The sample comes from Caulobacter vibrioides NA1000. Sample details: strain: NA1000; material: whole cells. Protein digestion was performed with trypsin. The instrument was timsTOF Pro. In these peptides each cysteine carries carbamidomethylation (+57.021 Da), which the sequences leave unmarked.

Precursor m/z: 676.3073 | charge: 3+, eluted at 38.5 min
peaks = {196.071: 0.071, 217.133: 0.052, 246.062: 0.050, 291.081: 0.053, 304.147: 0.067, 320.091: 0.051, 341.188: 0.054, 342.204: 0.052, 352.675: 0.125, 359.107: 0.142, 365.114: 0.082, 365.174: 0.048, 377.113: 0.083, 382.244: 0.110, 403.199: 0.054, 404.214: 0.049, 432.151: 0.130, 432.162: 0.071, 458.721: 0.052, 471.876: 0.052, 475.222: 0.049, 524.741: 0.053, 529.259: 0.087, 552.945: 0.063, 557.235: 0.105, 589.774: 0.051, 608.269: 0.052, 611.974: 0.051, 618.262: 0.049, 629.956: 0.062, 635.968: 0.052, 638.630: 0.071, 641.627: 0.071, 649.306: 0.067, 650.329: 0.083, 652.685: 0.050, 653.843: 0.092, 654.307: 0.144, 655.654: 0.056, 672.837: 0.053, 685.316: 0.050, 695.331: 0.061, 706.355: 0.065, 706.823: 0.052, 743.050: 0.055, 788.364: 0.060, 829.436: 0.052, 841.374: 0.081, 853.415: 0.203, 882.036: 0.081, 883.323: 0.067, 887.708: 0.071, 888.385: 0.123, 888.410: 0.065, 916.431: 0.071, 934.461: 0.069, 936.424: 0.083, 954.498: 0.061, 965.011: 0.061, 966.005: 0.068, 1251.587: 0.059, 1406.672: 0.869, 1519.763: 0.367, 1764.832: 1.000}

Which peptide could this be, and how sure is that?
DM[+15.9949]GGMLVELMETPKDAHH, firm, 98%

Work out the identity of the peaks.
304.147 is y5++, 320.091 is b3, 342.204 is int. LVE, 352.675 is y6++, 359.107 is b4-H2O, 377.113 is b4, 403.199 is y7++, 458.721 is y8-H2O++, 475.222 is int. LMET, 557.235 is b6-CH4SO, 589.774 is y10++, 654.307 is y11++, 695.331 is y12-NH3++, 788.364 is y7-NH3, 916.431 is y8-H2O, 936.424 is b17++, 1406.672 is y12, 1519.763 is y13, 1764.832 is y16

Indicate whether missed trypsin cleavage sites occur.
1, located after K14.

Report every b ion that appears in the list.
b3, b4 and b17.

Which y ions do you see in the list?
y5, y6, y7, y10, y11, y12, y13 and y16.